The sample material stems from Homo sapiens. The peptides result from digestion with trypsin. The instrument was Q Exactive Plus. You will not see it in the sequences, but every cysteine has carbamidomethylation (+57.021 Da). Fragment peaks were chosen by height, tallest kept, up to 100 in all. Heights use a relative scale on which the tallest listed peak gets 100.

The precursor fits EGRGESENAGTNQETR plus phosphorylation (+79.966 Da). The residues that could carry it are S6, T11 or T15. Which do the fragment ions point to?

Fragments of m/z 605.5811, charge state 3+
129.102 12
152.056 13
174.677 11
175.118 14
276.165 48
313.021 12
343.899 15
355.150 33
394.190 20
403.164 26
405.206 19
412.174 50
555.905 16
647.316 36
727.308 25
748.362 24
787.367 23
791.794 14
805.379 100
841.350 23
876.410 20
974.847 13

site: S6 | peptide: EGRGES(+79.97)ENAGTNQETR. Agreement with y6 at 748.362, y7 at 805.379 and y8 at 876.410 is found for S6 but not for T11. Placement on S6 fits y2 at 276.165, y5 at 647.316 and y7 at 805.379; placement on T15 does not.

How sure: confident
Interpreted peaks: y1 = 175.12, y2 = 276.17, y7-H2O++ = 394.19, y3 = 405.21, y5 = 647.32, b7-H3PO4 = 727.31, y6 = 748.36, y7-H2O = 787.37, y7 = 805.38, b8-H3PO4 = 841.35, y8 = 876.41